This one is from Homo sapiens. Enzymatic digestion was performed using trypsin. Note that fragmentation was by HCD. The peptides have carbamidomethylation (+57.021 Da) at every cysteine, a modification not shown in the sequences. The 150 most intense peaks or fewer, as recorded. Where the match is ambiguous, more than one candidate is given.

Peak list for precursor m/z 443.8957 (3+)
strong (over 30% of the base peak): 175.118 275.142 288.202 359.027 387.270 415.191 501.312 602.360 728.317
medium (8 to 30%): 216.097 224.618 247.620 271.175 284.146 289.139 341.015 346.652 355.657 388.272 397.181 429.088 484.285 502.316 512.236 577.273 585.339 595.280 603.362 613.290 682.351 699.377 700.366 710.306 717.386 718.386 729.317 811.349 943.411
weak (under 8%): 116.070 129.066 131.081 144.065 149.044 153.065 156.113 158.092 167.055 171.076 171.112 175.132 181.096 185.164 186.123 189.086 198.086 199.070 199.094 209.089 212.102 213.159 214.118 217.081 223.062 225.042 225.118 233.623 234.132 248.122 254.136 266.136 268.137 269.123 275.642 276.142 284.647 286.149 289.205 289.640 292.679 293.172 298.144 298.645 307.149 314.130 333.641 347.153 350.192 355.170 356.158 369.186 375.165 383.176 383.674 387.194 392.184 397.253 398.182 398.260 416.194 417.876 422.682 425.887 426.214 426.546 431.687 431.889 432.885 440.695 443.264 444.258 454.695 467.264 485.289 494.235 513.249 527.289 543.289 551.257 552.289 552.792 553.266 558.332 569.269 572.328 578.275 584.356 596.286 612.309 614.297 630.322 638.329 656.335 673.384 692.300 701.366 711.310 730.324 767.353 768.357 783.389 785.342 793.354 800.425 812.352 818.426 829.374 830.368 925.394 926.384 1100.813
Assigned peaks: 158.092 -> y1-NH3+; 175.118 -> y1+; 185.164 -> int VL-CO; 186.123 -> int NV-CO; 189.086 -> int TD-CO; 198.086 -> int TN-H2O; 199.070 -> int TD-H2O; 199.094 -> b3-H2O++; 213.159 -> int VL; 214.118 -> int NV; 216.097 -> int TN; 217.081 -> int TD; 247.620 -> b4-H2O++; 248.122 -> b4-H2O++ 13C; 268.137 -> b2-H2O+; 269.123 -> b2-NH3+; 271.175 -> y2-NH3+; 286.149 -> b2+; 288.202 -> y2+; 289.205 -> y2+ 13C; 292.679 -> y5-H2O++; 293.172 -> y5-NH3++; 298.144 -> b5-H2O++; 298.645 -> b5-H2O++ 13C; 307.149 -> b5++; 350.192 -> y6-H2O++; 355.657 -> b6-H2O++; 356.158 -> b6-H2O++ 13C; 387.194 -> a3+; 387.270 -> y3+; 388.272 -> y3+ 13C; 397.181 -> b3-H2O+; 398.182 -> b3-H2O+ 13C; 415.191 -> b3+; 416.194 -> b3+ 13C; 484.285 -> y4-NH3+; 485.289 -> y4-NH3+ 13C; 494.235 -> b4-H2O+; 501.312 -> y4+; 502.316 -> y4+ 13C; 595.280 -> b5-H2O+; 596.286 -> b5-H2O+ 13C; 602.360 -> y5+; 603.362 -> y5+ 13C; 613.290 -> b5+; 614.297 -> b5+ 13C; 699.377 -> y6-H2O+; 700.366 -> y6-NH3+; 701.366 -> y6-NH3+ 13C; 710.306 -> b6-H2O+; 711.310 -> b6-H2O+ 13C; 717.386 -> y6+; 718.386 -> y6+ 13C; 728.317 -> b6+; 729.317 -> b6+ 13C; 730.324 -> b6+ 13C2; 800.425 -> y7-H2O+; 811.349 -> b7-H2O+; 812.352 -> b7-H2O+ 13C; 818.426 -> y7+; 925.394 -> b8-H2O+; 926.384 -> b8-NH3+; 943.411 -> b8+
Candidates, best first:
1. [Acetyl]-SREPTDTNVLR (prob. 99%)
Elemental formula: C54H92N18O21 | Matched intensity: 61% | Bond coverage: 9 of 10 | Source protein: Tetratricopeptide repeat protein 9B (TTC9B, Q8N6N2) | Observed mass: 1328.665 Da